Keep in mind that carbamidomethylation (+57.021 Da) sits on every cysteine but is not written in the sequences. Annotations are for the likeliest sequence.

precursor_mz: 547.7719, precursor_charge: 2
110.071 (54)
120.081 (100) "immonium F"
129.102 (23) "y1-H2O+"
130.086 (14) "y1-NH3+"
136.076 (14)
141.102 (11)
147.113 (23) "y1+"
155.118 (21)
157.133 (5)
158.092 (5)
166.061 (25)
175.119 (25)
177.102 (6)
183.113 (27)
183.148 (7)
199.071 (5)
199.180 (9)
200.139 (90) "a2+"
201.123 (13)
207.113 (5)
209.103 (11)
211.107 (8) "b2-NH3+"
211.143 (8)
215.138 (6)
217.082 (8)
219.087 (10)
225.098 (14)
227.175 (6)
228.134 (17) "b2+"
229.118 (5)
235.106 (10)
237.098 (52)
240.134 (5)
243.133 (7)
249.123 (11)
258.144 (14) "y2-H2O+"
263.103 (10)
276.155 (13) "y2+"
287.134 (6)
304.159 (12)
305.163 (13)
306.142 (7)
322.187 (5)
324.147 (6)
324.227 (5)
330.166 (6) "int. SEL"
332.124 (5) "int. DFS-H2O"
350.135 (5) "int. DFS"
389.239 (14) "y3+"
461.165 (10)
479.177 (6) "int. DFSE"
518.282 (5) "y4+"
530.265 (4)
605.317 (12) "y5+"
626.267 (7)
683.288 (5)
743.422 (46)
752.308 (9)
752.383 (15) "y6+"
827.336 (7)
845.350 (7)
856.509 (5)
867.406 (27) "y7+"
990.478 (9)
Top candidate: NLDFSELEK 99%
PTMs: none
Matched intensity: 42%
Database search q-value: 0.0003
Residues whose order the peaks leave open: N1-L2

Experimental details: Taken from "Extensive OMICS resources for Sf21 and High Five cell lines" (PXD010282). Organisms in this study: Spodoptera frugiperda and Trichoplusia ni. Sample details: strain: Sf21; material: cells; extract: tryptic peptides, high pH reversed-phase prefractionated; method: MaxQuant Andromeda peak list, HCD FTMS. The proteins underwent trypsin digestion. Peaks come from MaxQuant's processed lists, in which most multiply charged fragments are given as 1+.